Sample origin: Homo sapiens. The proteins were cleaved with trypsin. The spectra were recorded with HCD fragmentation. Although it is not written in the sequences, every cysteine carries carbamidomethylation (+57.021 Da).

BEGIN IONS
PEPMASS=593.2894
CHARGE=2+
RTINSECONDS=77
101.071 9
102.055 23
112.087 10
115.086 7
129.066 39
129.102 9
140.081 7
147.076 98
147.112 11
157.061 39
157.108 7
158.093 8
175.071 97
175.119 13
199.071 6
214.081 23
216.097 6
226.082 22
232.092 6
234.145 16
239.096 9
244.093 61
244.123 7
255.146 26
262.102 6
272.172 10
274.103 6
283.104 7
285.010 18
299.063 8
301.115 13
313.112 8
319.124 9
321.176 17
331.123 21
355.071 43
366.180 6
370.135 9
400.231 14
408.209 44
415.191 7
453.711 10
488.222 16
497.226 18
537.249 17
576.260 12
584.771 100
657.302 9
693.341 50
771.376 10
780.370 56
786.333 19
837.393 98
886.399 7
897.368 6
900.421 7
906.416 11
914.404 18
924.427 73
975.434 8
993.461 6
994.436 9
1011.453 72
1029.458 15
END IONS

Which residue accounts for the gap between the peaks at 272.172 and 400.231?
The difference is 128.059, which corresponds to glutamine (Q), residue mass 128.059.

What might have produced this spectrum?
{"REENQEQPR": "90%"}

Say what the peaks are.
101.071: imm(Q), 102.055: imm(E), 112.087: imm(R-17), 157.108: y1-18, 158.093: y1-17, 175.119: y1, 255.146: y2-17, 272.172: y2, 400.231: y3, 415.191: b3, 497.226: b8-18^2, 584.771: prec-17^2, 657.302: b5, 771.376: y6, 786.333: b6, 886.399: a7, 897.368: b7-17, 900.421: y7, 914.404: b7, 994.436: b8-17, 1011.453: b8, 1029.458: y8